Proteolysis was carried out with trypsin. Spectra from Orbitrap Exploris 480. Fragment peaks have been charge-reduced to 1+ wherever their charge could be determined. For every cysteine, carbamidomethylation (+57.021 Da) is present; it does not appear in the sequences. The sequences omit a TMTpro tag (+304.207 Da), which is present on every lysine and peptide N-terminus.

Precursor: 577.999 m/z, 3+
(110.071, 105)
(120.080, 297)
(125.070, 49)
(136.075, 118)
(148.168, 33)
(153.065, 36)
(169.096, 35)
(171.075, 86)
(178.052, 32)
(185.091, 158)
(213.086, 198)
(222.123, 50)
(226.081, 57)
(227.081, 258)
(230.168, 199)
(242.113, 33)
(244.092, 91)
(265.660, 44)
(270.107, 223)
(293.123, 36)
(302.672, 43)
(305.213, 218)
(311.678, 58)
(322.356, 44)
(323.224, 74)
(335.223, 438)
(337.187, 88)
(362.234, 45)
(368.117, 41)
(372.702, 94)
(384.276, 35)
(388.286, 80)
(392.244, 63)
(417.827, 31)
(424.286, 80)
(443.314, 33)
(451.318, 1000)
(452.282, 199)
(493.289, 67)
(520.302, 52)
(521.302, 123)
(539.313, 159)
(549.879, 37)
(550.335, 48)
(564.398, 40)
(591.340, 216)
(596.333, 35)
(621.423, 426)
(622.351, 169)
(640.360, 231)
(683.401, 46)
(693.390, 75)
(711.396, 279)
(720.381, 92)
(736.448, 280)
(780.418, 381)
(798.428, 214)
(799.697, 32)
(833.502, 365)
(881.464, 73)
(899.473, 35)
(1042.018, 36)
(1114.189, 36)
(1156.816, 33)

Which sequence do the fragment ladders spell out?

With a charge of 3+, the precursor at m/z 577.999 amounts to 1730.975 Da as a neutral molecule.

y ladder (C-terminus first), start = water + proton (19.018):
y1 451.318: +432.300 = K(+304.21)
y2 564.398: +113.080 = L/I
y3 621.423: +57.025 = G
y4 736.448: +115.025 = D
y5 833.502: +97.054 = P
Remainder from the last y ion to MH+: 898.48 = a stretch that the mass alone does not identify

The b ladder begins at 1.007 (a proton) and is read from the N-terminus:
b1 452.282: +451.275 = F with the terminal +304.21
b2 539.313: +87.031 = S
b3 640.360: +101.047 = T
b4 711.396: +71.036 = A
b5 798.428: +87.032 = S
b6 899.473: +101.045 = T

The match is FSTASTPDGLK (calculated mass 1730.970 Da). The mass differences alone cannot distinguish L from I.

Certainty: 99%
Matched peaks: 120.080 -> imm(F) | 185.091 -> int. PD-CO | 213.086 -> int. PD | 270.107 -> int. PDG | 305.213 -> cleaved tag | 424.286 -> a1 | 451.318 -> y1 | 452.282 -> b1 | 521.302 -> b2-H2O | 539.313 -> b2 | 564.398 -> y2 | 621.423 -> y3 | 622.351 -> b3-H2O | 640.360 -> b3 | 683.401 -> a4 | 693.390 -> b4-H2O | 711.396 -> b4 | 736.448 -> y4 | 780.418 -> b5-H2O | 798.428 -> b5 | 833.502 -> y5 | 881.464 -> b6-H2O | 899.473 -> b6